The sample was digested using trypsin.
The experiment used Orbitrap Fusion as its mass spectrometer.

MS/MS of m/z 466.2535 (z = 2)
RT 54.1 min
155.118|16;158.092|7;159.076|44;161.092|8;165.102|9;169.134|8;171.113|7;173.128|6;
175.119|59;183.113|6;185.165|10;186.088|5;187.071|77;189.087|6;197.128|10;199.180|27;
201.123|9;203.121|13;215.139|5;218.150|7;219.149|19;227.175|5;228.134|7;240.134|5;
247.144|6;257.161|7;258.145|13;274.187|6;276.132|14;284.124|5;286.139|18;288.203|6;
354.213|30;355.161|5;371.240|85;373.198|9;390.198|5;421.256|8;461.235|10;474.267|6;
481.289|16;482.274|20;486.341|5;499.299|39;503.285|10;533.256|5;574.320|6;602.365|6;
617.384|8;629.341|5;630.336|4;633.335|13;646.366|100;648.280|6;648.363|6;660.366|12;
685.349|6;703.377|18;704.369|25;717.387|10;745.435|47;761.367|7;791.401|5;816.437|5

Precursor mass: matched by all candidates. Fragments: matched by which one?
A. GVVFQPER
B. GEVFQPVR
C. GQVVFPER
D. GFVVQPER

Which one? B, GEVFQPVR. Compare the matched b and y ions: 1 for A, 8 for B, 2 for C and 1 for D.

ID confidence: 99%
Interpreted peaks:
175.119: y1
274.187: y2
371.240: y3
499.299: y4
646.366: y5
745.435: y6
187.071: b2
286.139: b3
158.092: y1-NH3
257.161: y2-NH3
354.213: y3-NH3
481.289: y4-H2O
482.274: y4-NH3
629.341: y5-NH3
159.076: a2
258.145: a3
169.134: int(PV-CO)
197.128: int(PV)
219.149: int(VF-CO)
247.144: int(VF)
276.132: int(FQ)